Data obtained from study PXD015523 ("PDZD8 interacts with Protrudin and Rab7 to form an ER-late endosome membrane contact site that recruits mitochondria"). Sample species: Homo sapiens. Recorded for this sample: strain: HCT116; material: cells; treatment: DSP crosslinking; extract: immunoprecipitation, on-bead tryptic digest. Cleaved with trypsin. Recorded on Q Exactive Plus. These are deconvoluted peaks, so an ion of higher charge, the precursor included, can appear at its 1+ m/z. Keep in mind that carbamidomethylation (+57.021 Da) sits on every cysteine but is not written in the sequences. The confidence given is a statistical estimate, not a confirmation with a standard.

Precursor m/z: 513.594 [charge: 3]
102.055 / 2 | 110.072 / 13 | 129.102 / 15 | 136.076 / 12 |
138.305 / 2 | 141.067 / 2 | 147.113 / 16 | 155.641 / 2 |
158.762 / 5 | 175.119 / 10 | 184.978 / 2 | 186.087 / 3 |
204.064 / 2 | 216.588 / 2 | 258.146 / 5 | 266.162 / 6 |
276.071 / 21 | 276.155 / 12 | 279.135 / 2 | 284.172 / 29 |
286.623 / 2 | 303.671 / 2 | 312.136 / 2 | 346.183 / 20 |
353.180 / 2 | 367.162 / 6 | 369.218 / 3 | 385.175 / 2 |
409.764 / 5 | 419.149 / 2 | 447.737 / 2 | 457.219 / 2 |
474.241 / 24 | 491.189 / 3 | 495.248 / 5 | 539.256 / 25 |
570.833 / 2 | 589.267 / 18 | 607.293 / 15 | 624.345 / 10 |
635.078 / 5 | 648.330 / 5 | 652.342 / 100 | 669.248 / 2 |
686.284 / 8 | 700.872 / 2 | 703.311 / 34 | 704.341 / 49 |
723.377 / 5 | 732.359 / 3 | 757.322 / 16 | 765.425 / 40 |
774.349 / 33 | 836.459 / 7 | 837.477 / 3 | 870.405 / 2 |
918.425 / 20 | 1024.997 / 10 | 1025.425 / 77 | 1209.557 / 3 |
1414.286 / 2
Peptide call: N[Ammonia-loss]GRVEIIANDQGNR
Estimated confidence: favoured
Ion assignments:
102.055 / 2 <immonium E> | 110.072 / 13 <?> | 129.102 / 15 <?> | 136.076 / 12 <?> |
138.305 / 2 <?> | 141.067 / 2 <?> | 147.113 / 16 <?> | 155.641 / 2 <?> |
158.762 / 5 <?> | 175.119 / 10 <y1> | 184.978 / 2 <?> | 186.087 / 3 <int AN> |
204.064 / 2 <?> | 216.588 / 2 <?> | 258.146 / 5 <?> | 266.162 / 6 <?> |
276.071 / 21 <?> | 276.155 / 12 <?> | 279.135 / 2 <?> | 284.172 / 29 <?> |
286.623 / 2 <y5-NH3++> | 303.671 / 2 <?> | 312.136 / 2 <?> | 346.183 / 20 <y3> |
353.180 / 2 <?> | 367.162 / 6 <?> | 369.218 / 3 <?> | 385.175 / 2 <?> |
409.764 / 5 <?> | 419.149 / 2 <?> | 447.737 / 2 <?> | 457.219 / 2 <y4-NH3> |
474.241 / 24 <y4> | 491.189 / 3 <?> | 495.248 / 5 <?> | 539.256 / 25 <b5> |
570.833 / 2 <?> | 589.267 / 18 <y5> | 607.293 / 15 <?> | 624.345 / 10 <a6> |
635.078 / 5 <?> | 648.330 / 5 <?> | 652.342 / 100 <b6> | 669.248 / 2 <?> |
686.284 / 8 <y6-NH3> | 700.872 / 2 <?> | 703.311 / 34 <y6> | 704.341 / 49 <?> |
723.377 / 5 <?> | 732.359 / 3 <?> | 757.322 / 16 <y7-NH3> | 765.425 / 40 <b7> |
774.349 / 33 <y7> | 836.459 / 7 <b8> | 837.477 / 3 <?> | 870.405 / 2 <y8-NH3> |
918.425 / 20 <?> | 1024.997 / 10 <?> | 1025.425 / 77 <?> | 1209.557 / 3 <?> |
1414.286 / 2 <?>